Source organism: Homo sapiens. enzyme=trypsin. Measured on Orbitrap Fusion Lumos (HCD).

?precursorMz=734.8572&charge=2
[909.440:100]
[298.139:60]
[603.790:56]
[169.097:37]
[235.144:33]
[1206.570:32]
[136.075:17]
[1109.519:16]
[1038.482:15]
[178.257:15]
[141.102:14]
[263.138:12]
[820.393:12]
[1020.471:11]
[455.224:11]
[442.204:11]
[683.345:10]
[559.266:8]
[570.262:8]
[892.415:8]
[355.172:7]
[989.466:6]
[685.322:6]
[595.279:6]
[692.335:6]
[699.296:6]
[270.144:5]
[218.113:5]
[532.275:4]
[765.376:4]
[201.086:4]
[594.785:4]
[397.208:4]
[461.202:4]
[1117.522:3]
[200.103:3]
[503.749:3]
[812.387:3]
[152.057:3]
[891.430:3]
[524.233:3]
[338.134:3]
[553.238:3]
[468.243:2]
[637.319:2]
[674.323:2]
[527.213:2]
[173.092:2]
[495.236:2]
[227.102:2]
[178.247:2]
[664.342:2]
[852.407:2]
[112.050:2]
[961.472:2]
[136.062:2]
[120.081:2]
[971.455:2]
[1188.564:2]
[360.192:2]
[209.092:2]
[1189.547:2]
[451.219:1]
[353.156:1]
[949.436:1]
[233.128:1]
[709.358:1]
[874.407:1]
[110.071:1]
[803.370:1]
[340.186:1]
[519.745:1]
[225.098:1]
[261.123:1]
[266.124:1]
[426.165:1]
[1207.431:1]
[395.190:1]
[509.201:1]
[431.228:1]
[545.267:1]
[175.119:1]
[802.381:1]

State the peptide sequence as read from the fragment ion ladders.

Precursor neutral mass is 1467.700 Da (m/z 734.8572, charge state 2+).

y series from the C-terminal end, starting value H2O + H+ (19.018):
y2 218.113: +199.095 = maybe A + Q; order not shown
y3 355.172: +137.059 = H
y4 442.204: +87.032 = S
y5 570.262: +128.058 = Q
y6 683.345: +113.083 = L/I
y7 812.387: +129.042 = E
y8 909.440: +97.053 = P
y9 1038.482: +129.042 = E
y10 1109.519: +71.037 = A
y11 1206.570: +97.051 = P
Delta (MH+ - last y): 262.14 = maybe V + Y; order not shown

b ions in order from the N-terminus, measured from a proton (1.007):
b2 263.138: +262.131 = maybe V + Y; order not shown
b3 360.192: +97.054 = P
b4 431.228: +71.036 = A

The steps fix [262.131 Da]PAEPELQSH[199.095 Da], where a mass stands for residues that they leave open. Each L may be isoleucine.

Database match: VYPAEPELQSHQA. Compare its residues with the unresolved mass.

Gap 262.131 -> VY (262.132)
Gap 199.095 -> QA (199.096)
The whole peptide comes to 1467.699 Da, against 1467.700 measured.

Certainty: 99%
Labelled peaks:
* 218.113 = y2
* 355.172 = y3
* 442.204 = y4
* 570.262 = y5
* 683.345 = y6
* 812.387 = y7
* 909.440 = y8
* 455.224 = y8++
* 1038.482 = y9
* 519.745 = y9++
* 1109.519 = y10
* 1206.570 = y11
* 603.790 = y11++
* 685.322 = y12++
* 263.138 = b2
* 360.192 = b3
* 431.228 = b4
* 200.103 = y2-H2O
* 201.086 = y2-NH3
* 553.238 = y5-NH3
* 891.430 = y8-H2O
* 892.415 = y8-NH3
* 1020.471 = y9-H2O
* 1188.564 = y11-H2O
* 1189.547 = y11-NH3
* 594.785 = y11-H2O++
* 595.279 = y11-NH3++
* 235.144 = a2
* 141.102 = int PA-CO
* 169.097 = int PA
* 209.092 = int EP-H2O
* 225.098 = int SH
* 227.102 = int EP
* 233.128 = int YP-CO
* 261.123 = int YP
* 266.124 = int HQ
* 298.139 = int PAE
* 340.186 = int PEL
* 353.156 = int QSH
* 395.190 = int PAEP
* 461.202 = int YPAE
* 468.243 = int PELQ
* 524.233 = int PAEPE
* 637.319 = int PAEPEL
* 692.335 = int PELQSH
* 110.071 = imm(H)
* 136.075 = imm(Y)